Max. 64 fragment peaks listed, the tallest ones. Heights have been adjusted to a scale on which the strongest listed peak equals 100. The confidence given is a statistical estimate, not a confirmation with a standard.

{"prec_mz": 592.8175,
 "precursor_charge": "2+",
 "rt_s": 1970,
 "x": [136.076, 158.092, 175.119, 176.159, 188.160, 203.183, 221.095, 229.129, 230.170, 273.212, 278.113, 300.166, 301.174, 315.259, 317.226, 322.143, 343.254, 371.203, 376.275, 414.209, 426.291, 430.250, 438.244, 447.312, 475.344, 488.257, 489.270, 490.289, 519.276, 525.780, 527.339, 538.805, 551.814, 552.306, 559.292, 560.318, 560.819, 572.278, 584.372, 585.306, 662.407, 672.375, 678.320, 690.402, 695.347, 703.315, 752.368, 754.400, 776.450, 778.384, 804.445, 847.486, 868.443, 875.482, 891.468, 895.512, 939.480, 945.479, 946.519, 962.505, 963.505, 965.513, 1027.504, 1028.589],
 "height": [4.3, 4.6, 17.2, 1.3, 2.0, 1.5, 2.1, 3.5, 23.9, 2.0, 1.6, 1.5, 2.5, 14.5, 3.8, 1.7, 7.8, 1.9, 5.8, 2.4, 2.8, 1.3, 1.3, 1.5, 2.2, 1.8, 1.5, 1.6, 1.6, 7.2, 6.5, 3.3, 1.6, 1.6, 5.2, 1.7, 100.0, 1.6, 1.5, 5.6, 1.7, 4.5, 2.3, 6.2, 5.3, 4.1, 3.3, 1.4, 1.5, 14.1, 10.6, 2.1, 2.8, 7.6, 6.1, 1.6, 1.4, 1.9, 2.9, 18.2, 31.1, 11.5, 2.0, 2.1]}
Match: [TMT6plex]-LM[Oxidation]TYNAAR
Certainty: confident
Elemental formula: C48[13C]4H86N13[15N]O15S | Calculated mass: 1183.6222 Da | Matched intensity: 61% | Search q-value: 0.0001 | Order not fixed by the main ion series: T3-Y4
Interpreted peaks:
- 175.119: y1
- 695.347: y6
- 343.254: b1
- 490.289: b2
- 754.400: b4
- 868.443: b5
- 939.480: b6
- 158.092: y1-17
- 229.129: y2-17
- 300.166: y3-17
- 414.209: y4-17
- 678.320: y6-17
- 778.384: y7-64
- 426.291: b2-64
- 527.339: b3-64
- 690.402: b4-64
- 804.445: b5-64
- 875.482: b6-64
- 946.519: b7-64
- 315.259: a1
- 560.819: precursor-64^2
- 136.076: Imm-Y
- 230.170: whole tag

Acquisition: The biological source of the sample is Drosophila melanogaster. The digestion used trypsin. Instrument: Orbitrap Fusion (fragmentation by HCD).